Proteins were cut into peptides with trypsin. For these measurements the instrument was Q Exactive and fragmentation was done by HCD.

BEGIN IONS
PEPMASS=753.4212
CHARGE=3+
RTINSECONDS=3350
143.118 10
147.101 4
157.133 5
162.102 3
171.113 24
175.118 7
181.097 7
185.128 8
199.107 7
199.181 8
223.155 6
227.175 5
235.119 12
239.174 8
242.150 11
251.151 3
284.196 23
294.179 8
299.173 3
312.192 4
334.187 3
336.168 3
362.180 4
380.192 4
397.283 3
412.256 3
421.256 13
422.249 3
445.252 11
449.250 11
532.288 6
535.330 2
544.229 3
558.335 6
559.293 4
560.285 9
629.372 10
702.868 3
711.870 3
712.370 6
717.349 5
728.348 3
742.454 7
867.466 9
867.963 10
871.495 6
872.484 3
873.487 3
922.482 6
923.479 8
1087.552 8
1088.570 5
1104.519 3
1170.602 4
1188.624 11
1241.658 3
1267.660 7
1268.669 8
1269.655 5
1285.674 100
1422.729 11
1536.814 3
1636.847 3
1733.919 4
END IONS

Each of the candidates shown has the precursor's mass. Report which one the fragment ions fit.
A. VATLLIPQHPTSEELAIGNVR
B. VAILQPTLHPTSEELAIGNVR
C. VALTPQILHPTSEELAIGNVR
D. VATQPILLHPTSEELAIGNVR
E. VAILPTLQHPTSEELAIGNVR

The answer is B. A count of matched b and y ions gives 11 for A, 16 for B, 12 for C, 11 for D and 13 for E.

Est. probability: 0.99
What each peak is:
m/z 143.118: a2
m/z 157.133: internal AI-CO
m/z 171.113: b2
m/z 175.118: y1
m/z 181.097: internal PT-H2O
m/z 185.128: internal AI
m/z 199.107: internal PT
m/z 199.181: internal IL-CO
m/z 223.155: internal LH-CO
m/z 227.175: internal IL
m/z 235.119: internal HP
m/z 242.150: internal LQ
m/z 251.151: internal LH
m/z 284.196: b3
m/z 294.179: internal PTL-H2O
m/z 312.192: internal PTL
m/z 336.168: internal HPT
m/z 397.283: b4
m/z 445.252: y4
m/z 449.250: internal PTLH
m/z 558.335: y5
m/z 629.372: y6
m/z 702.868: y13-H2O²⁺
m/z 711.870: y13²⁺
m/z 742.454: y7
m/z 867.466: y16²⁺
m/z 867.963: y16²⁺ iso1
m/z 871.495: y8
m/z 922.482: y17-H2O²⁺
m/z 1170.602: y11-H2O
m/z 1188.624: y11
m/z 1267.660: y12-H2O
m/z 1268.669: y12-H2O iso1
m/z 1285.674: y12
m/z 1422.729: y13
m/z 1636.847: y15
m/z 1733.919: y16